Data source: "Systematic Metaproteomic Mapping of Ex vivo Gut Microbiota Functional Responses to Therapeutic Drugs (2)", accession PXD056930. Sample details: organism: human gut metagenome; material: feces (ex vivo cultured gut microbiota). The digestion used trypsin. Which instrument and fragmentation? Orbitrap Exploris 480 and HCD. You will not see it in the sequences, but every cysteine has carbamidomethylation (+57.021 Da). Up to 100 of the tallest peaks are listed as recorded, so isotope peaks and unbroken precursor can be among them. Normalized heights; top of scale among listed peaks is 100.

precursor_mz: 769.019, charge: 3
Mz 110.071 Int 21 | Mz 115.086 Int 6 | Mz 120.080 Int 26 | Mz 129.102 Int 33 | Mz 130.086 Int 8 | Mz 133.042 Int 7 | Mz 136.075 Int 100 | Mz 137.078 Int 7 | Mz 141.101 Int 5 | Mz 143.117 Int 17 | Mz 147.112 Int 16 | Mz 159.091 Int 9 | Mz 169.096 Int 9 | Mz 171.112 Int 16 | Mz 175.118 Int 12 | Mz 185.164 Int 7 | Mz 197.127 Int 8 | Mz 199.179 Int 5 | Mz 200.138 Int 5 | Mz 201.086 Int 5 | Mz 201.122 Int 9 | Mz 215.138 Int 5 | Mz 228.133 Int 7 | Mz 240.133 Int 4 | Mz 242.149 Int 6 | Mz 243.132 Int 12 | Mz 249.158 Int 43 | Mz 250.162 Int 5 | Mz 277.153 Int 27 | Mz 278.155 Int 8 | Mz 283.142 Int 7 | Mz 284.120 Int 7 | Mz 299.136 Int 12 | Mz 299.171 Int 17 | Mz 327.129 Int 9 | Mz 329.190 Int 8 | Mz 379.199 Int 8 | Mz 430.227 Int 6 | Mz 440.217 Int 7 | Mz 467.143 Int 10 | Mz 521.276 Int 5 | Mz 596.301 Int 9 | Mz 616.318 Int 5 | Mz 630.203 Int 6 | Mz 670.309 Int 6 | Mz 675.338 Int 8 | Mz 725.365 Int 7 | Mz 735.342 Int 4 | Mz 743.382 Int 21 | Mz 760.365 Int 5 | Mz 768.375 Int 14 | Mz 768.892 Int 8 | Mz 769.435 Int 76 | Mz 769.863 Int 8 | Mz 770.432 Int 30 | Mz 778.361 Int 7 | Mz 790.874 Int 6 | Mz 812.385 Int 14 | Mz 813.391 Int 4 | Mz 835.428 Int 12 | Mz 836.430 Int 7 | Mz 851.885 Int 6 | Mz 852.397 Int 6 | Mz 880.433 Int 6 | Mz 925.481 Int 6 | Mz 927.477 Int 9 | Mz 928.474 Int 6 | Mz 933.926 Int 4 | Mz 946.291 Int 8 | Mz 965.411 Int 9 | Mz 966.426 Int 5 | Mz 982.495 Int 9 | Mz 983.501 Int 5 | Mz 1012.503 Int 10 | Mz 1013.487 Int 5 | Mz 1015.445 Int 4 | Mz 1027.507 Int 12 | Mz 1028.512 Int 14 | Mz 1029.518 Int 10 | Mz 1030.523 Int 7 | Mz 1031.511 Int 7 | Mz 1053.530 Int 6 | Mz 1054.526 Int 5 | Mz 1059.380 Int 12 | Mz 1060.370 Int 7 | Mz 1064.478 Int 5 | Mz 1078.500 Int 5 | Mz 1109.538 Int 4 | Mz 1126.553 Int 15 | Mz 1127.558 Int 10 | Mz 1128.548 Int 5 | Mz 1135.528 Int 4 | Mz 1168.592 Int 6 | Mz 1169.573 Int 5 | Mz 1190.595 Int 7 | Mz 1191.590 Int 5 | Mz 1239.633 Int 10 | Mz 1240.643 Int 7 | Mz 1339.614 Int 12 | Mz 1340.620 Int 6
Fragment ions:
147.112 → y(1)
379.199 → y(3)
835.428 → y(8)
982.495 → y(9)
1053.530 → y(10)
1339.614 → y(13)
670.309 → y(13)^2
778.361 → y(15)^2
851.885 → y(16)^2
277.153 → b(2)
440.217 → b(3)
129.102 → y(1)-H2O
130.086 → y(1)-NH3
249.158 → a(2)
120.080 → imm. F
136.075 → imm. Y
137.078 → imm. Y 13C
250.162 → a(2) 13C
278.155 → b(2) 13C
836.430 → y(8) 13C
983.501 → y(9) 13C
1054.526 → y(10) 13C
1340.620 → y(13) 13C
Assignment: YLYYFSEGNDAFGGDKVTMK 99%
Modifications: none; Chemical formula: C106H149N23O33S; Matched intensity: 34%; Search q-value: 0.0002
Likely also present: AVQLNSLSGFCLTK (2+), giving b(2) 171.112, b(3) 299.171, y(6) 725.365, y(8) 925.481, y(9) 1012.503, y(10) 1126.553, y(11) 1239.633